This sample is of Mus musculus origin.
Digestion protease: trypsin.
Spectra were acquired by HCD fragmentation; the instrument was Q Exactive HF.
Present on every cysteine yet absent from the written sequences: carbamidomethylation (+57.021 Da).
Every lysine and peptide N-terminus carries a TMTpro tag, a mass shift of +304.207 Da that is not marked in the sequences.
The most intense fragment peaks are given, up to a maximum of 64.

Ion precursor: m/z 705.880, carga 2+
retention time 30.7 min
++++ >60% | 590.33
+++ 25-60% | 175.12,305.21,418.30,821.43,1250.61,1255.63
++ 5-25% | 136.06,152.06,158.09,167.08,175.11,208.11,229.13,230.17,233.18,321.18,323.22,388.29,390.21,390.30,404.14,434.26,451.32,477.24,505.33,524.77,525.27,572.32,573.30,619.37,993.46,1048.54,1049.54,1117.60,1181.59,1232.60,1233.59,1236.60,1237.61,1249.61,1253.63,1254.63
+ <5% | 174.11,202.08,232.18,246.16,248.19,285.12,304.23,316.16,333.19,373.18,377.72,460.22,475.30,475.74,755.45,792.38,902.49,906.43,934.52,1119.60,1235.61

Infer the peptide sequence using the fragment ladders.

Precursor m/z 705.880, charge 2+, neutral mass 1409.745 Da.

Reading the y ions from the C-terminus, with water plus a proton (19.018) as the start:
y1 175.12: +156.10 = R
y2 246.16: +71.04 = A
y3 333.19: +87.03 = S
y4 390.21: +57.02 = G
y5 477.24: +87.03 = S
y6 590.33: +113.09 = L/I
y8 792.38: +202.05 = a gap consistent with D + S
y9 906.43: +114.05 = N
y10 993.46: +87.03 = S
What remains between the final y ion and the whole peptide (MH+)? 417.29 = L/I with the terminal +304.21

Here is the b series, read from the N-terminus and starting from a proton (1.007):
b1 418.30: +417.29 = L/I with the terminal +304.21
b2 505.33: +87.03 = S
b3 619.37: +114.04 = N
b5 821.43: +202.06 = a gap consistent with A + M, or D + S
b6 934.52: +113.09 = L/I

From these steps alone: LSN[202.06]LSGSAR. L stands for leucine or isoleucine, which have the same mass.

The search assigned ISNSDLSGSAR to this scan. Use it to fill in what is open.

202.06 Da is SD, whose residues add up to 202.059.
Calculated mass 1409.744 Da; observed 1409.745 Da.

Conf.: 99%
Labelled peaks:
175.12  y1
246.16  y2
333.19  y3
390.21  y4
477.24  y5
590.33  y6
792.38  y8
906.43  y9
993.46  y10
418.30  b1
505.33  b2
619.37  b3
821.43  b5
934.52  b6
158.09  y1-17
229.13  y2-17
316.16  y3-17
373.18  y4-17
460.22  y5-17
572.32  y6-18
573.30  y6-17
390.30  a1
202.08  internal SN
404.14  internal SNSD
305.21  intact tag